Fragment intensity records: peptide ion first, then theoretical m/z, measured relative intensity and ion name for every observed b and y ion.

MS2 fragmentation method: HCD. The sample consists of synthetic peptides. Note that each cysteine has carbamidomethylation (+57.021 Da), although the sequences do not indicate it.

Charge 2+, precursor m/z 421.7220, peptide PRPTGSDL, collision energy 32
132.102 41 y1
226.634 1 b4^2+
247.129 19 y2
254.161 55 b2
255.145 2 b5^2+
298.661 6 b6^2+
356.175 21 b7^2+
452.262 7 b4
492.230 1 y5
509.283 21 b5
589.283 5 y6
596.315 17 b6
711.342 100 b7
745.384 6 y7

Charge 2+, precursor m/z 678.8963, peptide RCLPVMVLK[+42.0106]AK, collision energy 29
147.113 62 y1
218.150 75 y2
317.139 2 b2
379.196 10 b6^2+
388.255 63 y3
428.730 23 b7^2+
430.223 14 b3
485.272 9 b8^2+
501.340 43 y4
527.276 3 b4
570.325 24 b9^2+
600.408 12 y5
605.844 9 b10^2+
626.344 20 b5
731.448 11 y6
757.385 48 b6
856.453 87 b7
927.570 15 y8
969.537 100 b8
1139.643 79 b9
1200.684 8 y10
1210.680 64 b10

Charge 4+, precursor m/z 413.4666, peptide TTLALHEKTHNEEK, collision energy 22
147.113 2 y1
203.103 11 b2
276.155 3 y2
384.520 2 y9^3+
422.214 4 y10^3+
445.893 16 y11^3+
483.588 100 y12^3+
507.746 3 y8^2+
517.271 37 y13^3+
519.241 2 y4
576.276 8 y9^2+
632.818 8 y10^2+
668.336 16 y11^2+

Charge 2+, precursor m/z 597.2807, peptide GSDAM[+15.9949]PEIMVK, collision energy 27
145.061 3 b2
147.113 8 y1
246.181 4 y2
260.088 11 b3
331.125 13 b4
377.222 10 y3
432.222 7 y7^2+
467.740 3 y8^2+
478.160 17 b5
490.306 5 y4
525.254 2 y9^2+
568.770 1 y10^2+
619.348 2 y5
716.401 100 y6
817.340 2 b8
863.437 19 y7
934.474 8 y8
1047.448 1 b10
1049.501 4 y9

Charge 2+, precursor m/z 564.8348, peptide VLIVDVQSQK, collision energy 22
147.113 3 y1
213.160 100 b2
275.171 1 y2
326.244 36 b3
362.203 9 y3
425.312 9 b4
458.759 35 y8^2+
490.262 6 y4
515.301 7 y9^2+
540.339 4 b5
589.330 7 y5
639.408 2 b6
704.357 33 y6
767.466 2 b7
803.426 50 y7
916.510 56 y8
1029.594 3 y9

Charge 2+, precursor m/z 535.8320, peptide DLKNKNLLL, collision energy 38
132.102 62 y1
229.118 55 b2
245.186 100 y2
357.201 61 b6^2+
413.743 59 b7^2+
421.777 28 y7^2+
471.256 52 b4
478.319 6 y8^2+
599.351 74 b5
600.408 12 y5
713.394 46 b6
714.451 20 y6
826.478 52 b7
842.546 25 y7
939.562 6 b8

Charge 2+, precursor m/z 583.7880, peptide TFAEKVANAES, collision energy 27
106.050 16 y1
235.092 12 y2
249.123 100 b2
306.130 5 y3
320.160 19 b3
420.173 4 y4
431.227 7 b8^2+
449.203 12 b4
466.745 21 b9^2+
491.210 2 y5
531.267 12 b10^2+
533.264 2 y10^2+
577.298 5 b5
590.278 3 y6
676.366 11 b6
718.373 11 y7
747.404 15 b7
847.416 16 y8
861.446 14 b8
918.453 82 y9
932.484 32 b9
1061.526 5 b10
1065.521 2 y10

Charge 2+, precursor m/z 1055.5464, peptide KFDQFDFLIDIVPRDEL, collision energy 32
276.171 15 b2
391.198 32 b3
629.325 100 y5
666.325 15 b5
728.394 44 y6
781.352 34 b6
841.478 63 y7
925.478 10 b15^2+
928.420 12 b7
956.505 65 y8
1041.504 13 b8
1069.589 43 y9
1154.588 12 b9
1182.673 32 y10
1269.615 9 b10
1329.741 31 y11
1444.768 17 y12

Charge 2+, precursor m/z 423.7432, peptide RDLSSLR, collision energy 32
175.119 100 y1
272.135 17 b2
288.203 4 y2
375.235 5 y3
385.219 8 b3
462.267 18 y4
472.251 11 b4
559.283 61 b5
575.351 49 y5
672.367 29 b6
690.378 51 y6

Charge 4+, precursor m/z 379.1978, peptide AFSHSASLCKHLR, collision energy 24
175.119 10 y1
185.124 1 y4^3+
213.135 11 y3^2+
219.113 7 b2
277.182 3 y4^2+
288.203 8 y2
305.173 1 y7^3+
357.197 5 y5^2+
403.549 53 y10^3+
413.739 3 y6^2+
425.262 23 y3
432.559 98 y11^3+
447.224 1 b12^3+
457.255 13 y7^2+
481.582 100 y12^3+
492.774 12 y8^2+
536.290 55 y9^2+
553.357 11 y4
604.819 13 y10^2+
648.336 9 y11^2+
713.388 8 y5
826.472 2 y6
913.504 2 y7
1071.573 1 y9